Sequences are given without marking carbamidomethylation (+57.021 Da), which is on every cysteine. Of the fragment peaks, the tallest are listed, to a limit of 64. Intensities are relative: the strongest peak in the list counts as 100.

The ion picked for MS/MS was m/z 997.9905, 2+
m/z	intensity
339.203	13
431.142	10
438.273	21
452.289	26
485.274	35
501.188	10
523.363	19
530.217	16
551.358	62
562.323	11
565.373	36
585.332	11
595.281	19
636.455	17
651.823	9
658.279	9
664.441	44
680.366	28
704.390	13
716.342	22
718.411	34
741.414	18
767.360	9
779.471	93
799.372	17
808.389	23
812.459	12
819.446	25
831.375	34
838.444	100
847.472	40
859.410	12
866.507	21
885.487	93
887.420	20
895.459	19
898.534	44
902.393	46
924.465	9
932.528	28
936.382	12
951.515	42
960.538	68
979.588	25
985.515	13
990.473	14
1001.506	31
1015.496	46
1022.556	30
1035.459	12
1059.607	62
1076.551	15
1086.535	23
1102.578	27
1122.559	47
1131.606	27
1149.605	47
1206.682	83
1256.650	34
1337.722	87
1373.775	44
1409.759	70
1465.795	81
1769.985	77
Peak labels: 562.323 y6 | 718.411 y8 | 847.472 y9 | 960.538 y10 | 1059.607 y11 | 1206.682 y12 | 1337.722 y13 | 1465.795 y14 | 431.142 b4 | 530.217 b5 | 658.279 b6 | 936.382 b8 | 1035.459 b9
Leading candidate: ADEDVQMFVLEGVSAVASK (0.90)
PTMs: none
Molecular formula: C86H139N21O31S
Monoisotopic mass: 1993.9667 Da
Bonds covered: 9 of 18
Protein's organism: Toxoplasma gondii
Observed mass: 1993.966 Da

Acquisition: The study's record names Homo sapiens and Toxoplasma gondii RH. Cleaved with trypsin. MS used: Q Exactive HF.